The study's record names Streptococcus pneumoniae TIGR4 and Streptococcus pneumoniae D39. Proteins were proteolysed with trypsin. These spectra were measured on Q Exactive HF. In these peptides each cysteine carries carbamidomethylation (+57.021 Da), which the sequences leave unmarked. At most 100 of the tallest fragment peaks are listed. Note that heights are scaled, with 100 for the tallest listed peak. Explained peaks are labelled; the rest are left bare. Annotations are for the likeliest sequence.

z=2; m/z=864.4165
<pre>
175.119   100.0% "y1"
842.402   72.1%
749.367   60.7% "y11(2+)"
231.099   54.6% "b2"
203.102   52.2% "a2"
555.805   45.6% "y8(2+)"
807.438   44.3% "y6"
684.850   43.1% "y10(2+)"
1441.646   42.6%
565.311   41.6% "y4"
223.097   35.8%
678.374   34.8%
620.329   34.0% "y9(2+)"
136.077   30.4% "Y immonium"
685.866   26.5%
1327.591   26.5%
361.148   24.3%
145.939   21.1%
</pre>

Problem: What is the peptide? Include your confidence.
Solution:
  TEEEEFREIYNIR (confidence 99%)

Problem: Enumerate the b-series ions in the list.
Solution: b2.

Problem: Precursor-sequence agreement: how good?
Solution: The error is +1.3 ppm, given a calculated m/z of 864.4154.

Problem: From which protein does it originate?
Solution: Protein translocase subunit SecA (secA, Q04J70, Streptococcus pneumoniae), residues 377 to 389.